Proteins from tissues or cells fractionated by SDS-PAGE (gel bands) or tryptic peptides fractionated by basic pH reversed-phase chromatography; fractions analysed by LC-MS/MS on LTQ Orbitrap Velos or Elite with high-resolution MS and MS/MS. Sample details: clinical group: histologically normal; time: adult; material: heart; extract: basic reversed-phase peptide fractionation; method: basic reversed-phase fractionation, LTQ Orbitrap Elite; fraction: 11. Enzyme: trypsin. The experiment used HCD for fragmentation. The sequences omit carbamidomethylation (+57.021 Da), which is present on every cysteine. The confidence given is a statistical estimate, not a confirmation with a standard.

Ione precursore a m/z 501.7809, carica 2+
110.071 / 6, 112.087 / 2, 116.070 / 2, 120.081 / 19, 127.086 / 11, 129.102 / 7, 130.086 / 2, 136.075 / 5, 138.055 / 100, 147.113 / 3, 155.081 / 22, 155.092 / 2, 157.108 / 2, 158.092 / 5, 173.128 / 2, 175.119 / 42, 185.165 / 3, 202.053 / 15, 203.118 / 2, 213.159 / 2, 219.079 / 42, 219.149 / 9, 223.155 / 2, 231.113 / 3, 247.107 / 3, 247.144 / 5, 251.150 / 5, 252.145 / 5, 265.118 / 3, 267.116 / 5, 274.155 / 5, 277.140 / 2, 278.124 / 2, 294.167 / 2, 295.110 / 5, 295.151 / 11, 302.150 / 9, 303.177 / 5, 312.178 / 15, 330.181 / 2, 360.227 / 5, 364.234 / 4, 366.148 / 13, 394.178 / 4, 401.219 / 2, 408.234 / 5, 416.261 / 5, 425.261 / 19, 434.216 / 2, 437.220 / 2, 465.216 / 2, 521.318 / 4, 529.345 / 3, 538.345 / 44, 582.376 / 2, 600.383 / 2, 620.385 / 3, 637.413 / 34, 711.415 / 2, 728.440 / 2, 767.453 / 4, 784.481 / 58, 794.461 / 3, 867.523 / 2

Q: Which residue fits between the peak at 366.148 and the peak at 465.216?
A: The residue matching the gap of 99.068 is valine (V), residue mass 99.068.

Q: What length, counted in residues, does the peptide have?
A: The peptide is 8 residues long.

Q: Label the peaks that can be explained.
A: 175.119 -> y1 +R, 312.178 -> y2 +H, 425.261 -> y3 +L, 538.345 -> y4 +L, 637.413 -> y5 +V, 784.481 -> y6 +F, 219.079 -> b2 +AM[Oxidation], 366.148 -> b3 +F, 465.216 -> b4 +V, 157.108 -> y1-H2O, 158.092 -> y1-NH3, 294.167 -> y2-H2O, 295.151 -> y2-NH3, 408.234 -> y3-NH3, 521.318 -> y4-NH3, 620.385 -> y5-NH3, 767.453 -> y6-NH3, 867.523 -> y7-CH4SO, 155.081 -> b2-CH4SO, 302.150 -> b3-CH4SO, 401.219 -> b4-CH4SO, 437.220 -> a4, 185.165 -> int. VL-CO, 213.159 -> int. VL, 219.149 -> int. FV-CO, 223.155 -> int. LH-CO, 247.144 -> int. FV, 251.150 -> int. LH, 267.116 -> int. M[Oxidation]F-CO, 295.110 -> int. M[Oxidation]F, 360.227 -> int. FVL, 364.234 -> int. LLH, 394.178 -> int. M[Oxidation]FV, 110.071 -> imm(H), 112.087 -> imm(R-NH3), 120.081 -> imm(F)

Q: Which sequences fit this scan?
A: AM[Oxidation]FVLLHR (prob. 99%)

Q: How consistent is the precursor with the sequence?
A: Calculated m/z 501.7813 implies an error of -0.8 ppm.

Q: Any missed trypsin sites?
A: Count: 0.